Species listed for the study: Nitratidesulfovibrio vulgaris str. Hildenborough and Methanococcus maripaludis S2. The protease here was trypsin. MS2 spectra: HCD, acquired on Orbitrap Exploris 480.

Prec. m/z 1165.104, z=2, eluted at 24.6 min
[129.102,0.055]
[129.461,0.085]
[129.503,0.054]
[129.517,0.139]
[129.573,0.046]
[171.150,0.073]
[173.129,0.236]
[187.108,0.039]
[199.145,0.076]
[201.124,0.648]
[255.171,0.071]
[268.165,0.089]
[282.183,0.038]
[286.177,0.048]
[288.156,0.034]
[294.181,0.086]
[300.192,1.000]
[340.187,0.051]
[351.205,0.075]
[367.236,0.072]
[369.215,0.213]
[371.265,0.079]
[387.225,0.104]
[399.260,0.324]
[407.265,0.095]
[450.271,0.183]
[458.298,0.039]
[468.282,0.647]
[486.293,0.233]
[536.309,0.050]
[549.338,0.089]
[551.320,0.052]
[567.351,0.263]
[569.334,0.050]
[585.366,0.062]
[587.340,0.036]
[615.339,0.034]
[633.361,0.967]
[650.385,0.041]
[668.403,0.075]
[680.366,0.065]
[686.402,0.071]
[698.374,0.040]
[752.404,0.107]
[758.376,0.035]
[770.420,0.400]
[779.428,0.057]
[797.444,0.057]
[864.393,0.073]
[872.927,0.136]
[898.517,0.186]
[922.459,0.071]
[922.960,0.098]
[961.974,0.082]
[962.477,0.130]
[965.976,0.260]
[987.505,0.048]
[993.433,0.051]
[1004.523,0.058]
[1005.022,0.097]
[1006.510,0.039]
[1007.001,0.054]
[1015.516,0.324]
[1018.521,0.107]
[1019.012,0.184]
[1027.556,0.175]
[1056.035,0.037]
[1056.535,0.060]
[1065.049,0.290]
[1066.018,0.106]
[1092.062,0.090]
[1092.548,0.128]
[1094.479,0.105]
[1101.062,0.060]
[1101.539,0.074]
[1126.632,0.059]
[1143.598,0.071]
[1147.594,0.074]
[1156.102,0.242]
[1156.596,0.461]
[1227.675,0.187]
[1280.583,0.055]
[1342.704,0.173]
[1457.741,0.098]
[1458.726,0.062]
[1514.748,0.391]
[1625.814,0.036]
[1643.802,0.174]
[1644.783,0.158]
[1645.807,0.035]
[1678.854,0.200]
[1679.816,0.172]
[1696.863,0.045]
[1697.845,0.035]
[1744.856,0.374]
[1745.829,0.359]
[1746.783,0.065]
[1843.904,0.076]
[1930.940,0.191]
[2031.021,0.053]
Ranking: {"TVVVSVTEGDDTVEKHPEIFK": "firm"}
Molecular formula: C103H165N25O36
Share of listed intensity explained: 77%
Bonds covered: 19 of 20
Source protein: ATP/GTP-binding site motif A (P-loop):HypB/UreG, nucleotide-binding:Hydrogenase accessory protein HypB (MMP1520, Q6LX33)
Residues: 139-159
Observed mass: 2328.193 Da
Order not shown by the fragments: T1-V2
Marked peaks: y1-H2O = 129.102, VV-CO internal = 171.150, a2 = 173.129, VS internal = 187.108, VV internal = 199.145, b2 = 201.124, VVS-H2O internal = 268.165, b3-H2O = 282.183, VVS internal = 286.177, SVT internal = 288.156, y2 = 294.181, b3 = 300.192, PEI internal = 340.187, a4 = 371.265, VSVT internal = 387.225, b4 = 399.260, y3 = 407.265, a5 = 458.298, b5-H2O = 468.282, b5 = 486.293, y4 = 536.309, b6-H2O = 567.351, b6 = 585.366, y5 = 633.361, b7-H2O = 668.403, b7 = 686.402, y6-H2O = 752.404, y6 = 770.420, b8-H2O = 797.444, y15^2+ = 872.927, y7 = 898.517, y16^2+ = 922.459, y16^2+ isotope = 922.960, b18^2+ = 961.974, b18^2+ isotope = 962.477, y17^2+ = 965.976, b10 = 987.505, y18-H2O^2+ = 1006.510, y18-NH3^2+ = 1007.001, y18^2+ = 1015.516, b19^2+ = 1018.521, y8 = 1027.556, y19-H2O^2+ = 1056.035, y19-NH3^2+ = 1056.535, y19^2+ = 1065.049, b20^2+ = 1092.062, y9 = 1126.632, parent-H2O^2+ = 1156.102, parent-NH3^2+ = 1156.596, y10 = 1227.675, y11 = 1342.704, y12 = 1457.741, y13 = 1514.748, y14 = 1643.802, b16-H2O = 1678.854, b16-NH3 = 1679.816, b16 = 1696.863, y15 = 1744.856, y16 = 1843.904, y17 = 1930.940